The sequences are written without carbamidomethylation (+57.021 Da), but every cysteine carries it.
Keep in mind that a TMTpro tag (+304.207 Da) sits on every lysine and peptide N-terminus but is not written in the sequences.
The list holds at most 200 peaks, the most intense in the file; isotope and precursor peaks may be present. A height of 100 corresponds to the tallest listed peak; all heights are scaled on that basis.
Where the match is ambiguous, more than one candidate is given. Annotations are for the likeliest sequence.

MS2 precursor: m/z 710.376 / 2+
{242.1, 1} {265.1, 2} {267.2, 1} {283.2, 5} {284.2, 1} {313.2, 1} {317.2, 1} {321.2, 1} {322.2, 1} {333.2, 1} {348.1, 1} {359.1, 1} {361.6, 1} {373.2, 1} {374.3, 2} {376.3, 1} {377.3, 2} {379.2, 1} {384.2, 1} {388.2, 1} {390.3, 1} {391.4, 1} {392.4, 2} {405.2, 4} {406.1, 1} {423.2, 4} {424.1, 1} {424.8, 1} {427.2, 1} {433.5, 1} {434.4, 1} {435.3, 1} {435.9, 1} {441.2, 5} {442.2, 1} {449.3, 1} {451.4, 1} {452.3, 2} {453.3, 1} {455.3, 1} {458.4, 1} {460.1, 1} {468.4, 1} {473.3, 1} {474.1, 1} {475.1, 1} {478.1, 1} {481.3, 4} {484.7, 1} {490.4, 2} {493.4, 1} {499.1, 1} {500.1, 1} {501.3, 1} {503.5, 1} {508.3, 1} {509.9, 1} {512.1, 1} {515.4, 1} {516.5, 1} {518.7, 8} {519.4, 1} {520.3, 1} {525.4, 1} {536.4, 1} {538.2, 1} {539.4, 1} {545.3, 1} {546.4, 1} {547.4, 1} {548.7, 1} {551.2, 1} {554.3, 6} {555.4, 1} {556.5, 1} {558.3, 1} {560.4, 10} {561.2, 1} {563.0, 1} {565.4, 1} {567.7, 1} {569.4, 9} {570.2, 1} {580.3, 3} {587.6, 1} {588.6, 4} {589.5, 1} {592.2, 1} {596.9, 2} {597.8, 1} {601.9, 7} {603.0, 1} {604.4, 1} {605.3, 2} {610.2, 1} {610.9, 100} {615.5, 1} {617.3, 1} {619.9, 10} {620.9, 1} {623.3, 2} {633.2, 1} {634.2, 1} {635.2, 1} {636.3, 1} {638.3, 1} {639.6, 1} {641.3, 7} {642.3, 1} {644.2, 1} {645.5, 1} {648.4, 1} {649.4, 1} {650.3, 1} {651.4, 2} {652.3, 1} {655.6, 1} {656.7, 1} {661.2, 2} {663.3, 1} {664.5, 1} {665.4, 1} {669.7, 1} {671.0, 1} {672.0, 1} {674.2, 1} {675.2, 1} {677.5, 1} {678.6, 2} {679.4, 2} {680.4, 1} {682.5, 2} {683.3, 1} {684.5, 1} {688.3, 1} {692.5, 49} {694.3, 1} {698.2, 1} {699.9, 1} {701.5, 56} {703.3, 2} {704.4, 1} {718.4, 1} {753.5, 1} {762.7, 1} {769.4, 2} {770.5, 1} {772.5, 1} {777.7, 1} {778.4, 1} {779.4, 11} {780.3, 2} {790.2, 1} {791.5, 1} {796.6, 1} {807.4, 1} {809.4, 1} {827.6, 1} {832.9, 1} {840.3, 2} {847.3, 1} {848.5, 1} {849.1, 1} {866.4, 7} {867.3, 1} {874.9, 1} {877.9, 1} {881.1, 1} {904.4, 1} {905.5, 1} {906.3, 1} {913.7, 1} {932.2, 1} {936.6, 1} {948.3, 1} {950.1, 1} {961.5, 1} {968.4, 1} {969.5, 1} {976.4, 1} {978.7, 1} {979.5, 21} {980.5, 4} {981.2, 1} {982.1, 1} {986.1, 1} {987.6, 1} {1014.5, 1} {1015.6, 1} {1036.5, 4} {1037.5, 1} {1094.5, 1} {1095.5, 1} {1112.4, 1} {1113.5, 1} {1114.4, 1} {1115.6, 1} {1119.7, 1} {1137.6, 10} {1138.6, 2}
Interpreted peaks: y2 (283.2); y4 (441.2); y5 (554.3); y6 (641.3); y8 (840.3); b1 (452.3); b2 (580.3); b3 (651.4); b4 (779.4); b5 (866.4); b6 (979.5); b7 (1036.5); b8 (1137.6); y4-H2O (423.2); precursor-H2O^2+ (701.5); y4-H2O 13C (424.1); y4 13C (442.2); b1 13C (453.3); y5 13C (555.4); y6 13C (642.3); b3 13C (652.3); b4 13C (780.3); b5 13C (867.3); b6 13C (980.5); b7 13C (1037.5); b8 13C (1138.6)
First choice: FQAQSLGTTY
Estimated probability: 0.99
Monoisotopic mass: 1418.7366 Da | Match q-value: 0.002 | Species: Homo sapiens | Neutral mass: 1418.737 Da | Order taken from the database: T9-Y10

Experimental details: Sampled organism(s): Homo sapiens. Recorded for this sample: strain: HEK293; material: streptavidin pulldown of cell lysate; extract: biotinylated proteins (BASU proximity labelling, streptavidin enrichment); mixed conditions: ZIKV sfRNA-BoxB or control RNA motif, Zika virus or mock infection. The sample was digested using trypsin. The mass spectrometer used was Q Exactive HF, with CID as the fragmentation method. Fragment masses are of low resolution, good to about 0.5 m/z.